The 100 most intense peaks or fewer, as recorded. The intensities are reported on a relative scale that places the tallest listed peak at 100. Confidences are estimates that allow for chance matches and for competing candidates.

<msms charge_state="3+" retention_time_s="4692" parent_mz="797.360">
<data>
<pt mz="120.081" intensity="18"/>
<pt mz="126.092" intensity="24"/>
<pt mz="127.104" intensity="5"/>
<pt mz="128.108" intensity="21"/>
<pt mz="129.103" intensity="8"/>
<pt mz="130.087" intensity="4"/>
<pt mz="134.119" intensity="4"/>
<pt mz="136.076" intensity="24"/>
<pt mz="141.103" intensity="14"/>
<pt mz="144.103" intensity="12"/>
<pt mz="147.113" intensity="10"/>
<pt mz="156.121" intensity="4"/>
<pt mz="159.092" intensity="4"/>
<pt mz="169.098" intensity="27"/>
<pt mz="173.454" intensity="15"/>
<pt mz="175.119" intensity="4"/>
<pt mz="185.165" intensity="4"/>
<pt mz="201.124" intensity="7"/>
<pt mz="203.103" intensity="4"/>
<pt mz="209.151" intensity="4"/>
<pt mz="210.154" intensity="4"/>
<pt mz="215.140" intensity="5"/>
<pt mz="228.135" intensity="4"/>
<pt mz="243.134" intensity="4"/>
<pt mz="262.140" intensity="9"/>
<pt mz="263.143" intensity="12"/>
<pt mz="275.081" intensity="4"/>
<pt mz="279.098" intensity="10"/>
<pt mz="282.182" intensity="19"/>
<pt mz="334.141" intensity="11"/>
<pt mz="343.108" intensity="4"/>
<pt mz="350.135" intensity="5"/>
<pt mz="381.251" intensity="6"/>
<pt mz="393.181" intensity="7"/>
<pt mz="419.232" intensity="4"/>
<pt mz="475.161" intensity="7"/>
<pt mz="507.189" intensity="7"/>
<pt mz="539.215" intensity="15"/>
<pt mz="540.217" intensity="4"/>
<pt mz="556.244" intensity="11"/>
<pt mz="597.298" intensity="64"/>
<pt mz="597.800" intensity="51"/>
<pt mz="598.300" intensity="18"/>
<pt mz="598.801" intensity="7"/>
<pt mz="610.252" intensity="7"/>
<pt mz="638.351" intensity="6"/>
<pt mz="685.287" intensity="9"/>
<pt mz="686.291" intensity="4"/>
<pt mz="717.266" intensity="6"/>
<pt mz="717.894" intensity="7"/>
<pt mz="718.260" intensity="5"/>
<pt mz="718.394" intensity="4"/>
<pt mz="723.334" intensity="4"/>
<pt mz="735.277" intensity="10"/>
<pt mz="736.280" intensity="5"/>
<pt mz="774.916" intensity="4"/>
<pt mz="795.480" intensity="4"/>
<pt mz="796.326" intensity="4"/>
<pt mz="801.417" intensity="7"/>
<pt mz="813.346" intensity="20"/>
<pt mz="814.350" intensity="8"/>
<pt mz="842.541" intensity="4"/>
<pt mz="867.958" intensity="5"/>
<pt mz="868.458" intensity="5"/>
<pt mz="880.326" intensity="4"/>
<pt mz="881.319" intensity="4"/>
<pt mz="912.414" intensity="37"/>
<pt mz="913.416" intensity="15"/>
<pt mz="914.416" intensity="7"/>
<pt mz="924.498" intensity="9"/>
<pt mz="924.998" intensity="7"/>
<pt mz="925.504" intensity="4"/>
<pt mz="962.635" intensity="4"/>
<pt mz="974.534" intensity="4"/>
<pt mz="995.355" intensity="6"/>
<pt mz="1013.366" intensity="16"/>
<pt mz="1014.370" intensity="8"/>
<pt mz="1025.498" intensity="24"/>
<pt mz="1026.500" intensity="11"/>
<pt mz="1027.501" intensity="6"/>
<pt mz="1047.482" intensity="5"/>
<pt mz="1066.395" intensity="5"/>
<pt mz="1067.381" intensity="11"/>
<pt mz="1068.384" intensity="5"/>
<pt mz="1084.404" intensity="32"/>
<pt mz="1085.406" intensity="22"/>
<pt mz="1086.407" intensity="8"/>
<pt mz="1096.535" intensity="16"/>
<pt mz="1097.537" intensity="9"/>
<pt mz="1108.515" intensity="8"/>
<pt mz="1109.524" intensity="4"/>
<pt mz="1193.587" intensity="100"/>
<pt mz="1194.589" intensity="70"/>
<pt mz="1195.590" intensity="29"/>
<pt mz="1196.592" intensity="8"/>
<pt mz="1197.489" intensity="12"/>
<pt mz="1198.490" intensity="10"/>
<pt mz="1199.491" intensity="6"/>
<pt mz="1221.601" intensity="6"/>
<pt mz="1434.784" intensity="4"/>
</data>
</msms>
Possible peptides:
* EAC(cam)NPYYDALPAIVQEYMDK (prob. 0.99)
PTMs: carbamidomethylation on C3
Elemental formula: C106H156N24O35S2
Calculated mass: 2389.0606 Da
Intensity explained: 77%
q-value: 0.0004
Observed mass: 2389.058 Da
Order taken from the database: E1-N4, P5-Y6, Y7-D8
Annotated peaks: 129.103 = y1-H2O, 130.087 = y1-NH3, 136.076 = Imm-Y, 141.103 = int PA-CO, 147.113 = y1, 169.098 = int PA, 228.135 = int VQ, 262.140 = y2, 275.081 = int C(cam)N, 279.098 = int YD, 282.182 = int ALP, 334.141 = y5-H2O++, 343.108 = b3-H2O, 350.135 = int YDA, 381.251 = int PAIV, 393.181 = y3, 475.161 = b4, 539.215 = y4-NH3, 540.217 = y4-NH3 isotope, 556.244 = y4, 597.298 = y10++, 597.800 = y10++ isotope, 598.300 = y10++ 2nd isotope, 598.801 = y10++ 3rd isotope, 610.252 = int PYYDA, 638.351 = int PAIVQE, 685.287 = y5, 686.291 = y5 isotope, 717.266 = b6-H2O, 723.334 = int PYYDAL, 735.277 = b6, 736.280 = b6 isotope, 813.346 = y6, 814.350 = y6 isotope, 880.326 = b7-H2O, 881.319 = b7-NH3, 912.414 = y7, 913.416 = y7 isotope, 914.416 = y7 2nd isotope, 995.355 = b8-H2O, 1013.366 = b8, 1014.370 = b8 isotope, 1025.498 = y8, 1026.500 = y8 isotope, 1027.501 = y8 2nd isotope, 1066.395 = b9-H2O, 1067.381 = b9-NH3, 1068.384 = b9-NH3 isotope, 1084.404 = b9, 1085.406 = b9 isotope, 1086.407 = b9 2nd isotope, 1096.535 = y9, 1097.537 = y9 isotope, 1193.587 = y10, 1194.589 = y10 isotope, 1195.590 = y10 2nd isotope, 1196.592 = y10 3rd isotope, 1197.489 = b10, 1198.490 = b10 isotope, 1199.491 = b10 2nd isotope

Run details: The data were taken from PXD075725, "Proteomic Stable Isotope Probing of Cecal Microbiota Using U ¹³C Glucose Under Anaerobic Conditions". Sample details: organism: mouse cecal microbiota; treatment: 100% U-13C glucose labelling; medium: deoxygenated M9 medium with 0.3 g/L sodium thioglycolate; setting: anaerobic incubation. Peptides were generated by digestion with trypsin. MS/MS on Orbitrap Fusion Lumos, fragmentation by HCD.